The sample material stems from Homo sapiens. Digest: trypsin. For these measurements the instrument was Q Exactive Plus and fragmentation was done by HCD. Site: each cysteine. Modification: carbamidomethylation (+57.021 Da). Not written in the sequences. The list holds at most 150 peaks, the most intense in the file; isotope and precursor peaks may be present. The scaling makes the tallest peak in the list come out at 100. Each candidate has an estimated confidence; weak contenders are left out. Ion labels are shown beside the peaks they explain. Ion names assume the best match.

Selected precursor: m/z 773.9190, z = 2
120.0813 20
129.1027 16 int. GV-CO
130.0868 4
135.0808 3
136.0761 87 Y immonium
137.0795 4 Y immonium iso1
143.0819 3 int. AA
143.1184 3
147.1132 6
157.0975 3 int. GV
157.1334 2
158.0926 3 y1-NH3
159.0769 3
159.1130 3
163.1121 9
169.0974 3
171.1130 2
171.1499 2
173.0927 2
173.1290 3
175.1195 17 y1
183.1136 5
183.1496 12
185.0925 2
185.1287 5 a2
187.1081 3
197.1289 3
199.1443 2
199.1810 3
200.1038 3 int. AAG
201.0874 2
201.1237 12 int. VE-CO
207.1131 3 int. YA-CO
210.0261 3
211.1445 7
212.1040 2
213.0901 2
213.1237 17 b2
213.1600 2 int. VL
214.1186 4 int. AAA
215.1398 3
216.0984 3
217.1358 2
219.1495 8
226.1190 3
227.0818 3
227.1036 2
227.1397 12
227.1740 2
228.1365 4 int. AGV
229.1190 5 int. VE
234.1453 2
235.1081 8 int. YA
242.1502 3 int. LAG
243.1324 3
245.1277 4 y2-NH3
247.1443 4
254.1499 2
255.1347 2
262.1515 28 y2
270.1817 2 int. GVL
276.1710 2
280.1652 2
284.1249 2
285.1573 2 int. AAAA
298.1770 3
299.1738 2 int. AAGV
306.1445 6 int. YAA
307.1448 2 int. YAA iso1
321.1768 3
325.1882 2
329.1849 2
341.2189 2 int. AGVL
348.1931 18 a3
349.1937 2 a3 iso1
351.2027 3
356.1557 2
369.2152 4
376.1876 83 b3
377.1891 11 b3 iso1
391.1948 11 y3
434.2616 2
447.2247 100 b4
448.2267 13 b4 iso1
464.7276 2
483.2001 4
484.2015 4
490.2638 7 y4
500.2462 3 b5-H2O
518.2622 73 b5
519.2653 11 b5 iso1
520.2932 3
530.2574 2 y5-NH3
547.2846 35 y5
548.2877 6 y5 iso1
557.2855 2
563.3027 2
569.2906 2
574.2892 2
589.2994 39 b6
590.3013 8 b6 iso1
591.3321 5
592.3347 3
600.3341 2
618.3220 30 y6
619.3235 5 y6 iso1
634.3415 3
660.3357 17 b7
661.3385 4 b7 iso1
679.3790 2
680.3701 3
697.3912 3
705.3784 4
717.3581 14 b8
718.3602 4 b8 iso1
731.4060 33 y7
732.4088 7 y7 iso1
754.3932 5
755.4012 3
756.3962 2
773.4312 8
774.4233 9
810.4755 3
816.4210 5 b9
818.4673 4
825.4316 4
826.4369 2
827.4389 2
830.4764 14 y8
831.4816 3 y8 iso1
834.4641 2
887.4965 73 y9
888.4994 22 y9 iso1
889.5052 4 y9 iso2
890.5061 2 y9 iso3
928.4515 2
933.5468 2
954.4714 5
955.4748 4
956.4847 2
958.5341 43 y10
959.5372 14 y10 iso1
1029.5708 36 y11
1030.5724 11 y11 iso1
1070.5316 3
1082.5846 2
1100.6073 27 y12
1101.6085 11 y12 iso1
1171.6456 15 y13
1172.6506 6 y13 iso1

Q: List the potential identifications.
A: [Acetyl]-GLYAAAAGVLAGVESR
Conf.: secure, 99%

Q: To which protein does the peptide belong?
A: 28S rRNA (cytosine-C(5))-methyltransferase (NSUN5, Q96P11), residues 2 to 17.

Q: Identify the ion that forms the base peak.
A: At m/z 447.2247 the ion is b4, which denotes the first 4 residues (GLYA), charge 1+.

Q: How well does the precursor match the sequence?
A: Theoretical m/z 773.9148; mass error +5.4 ppm.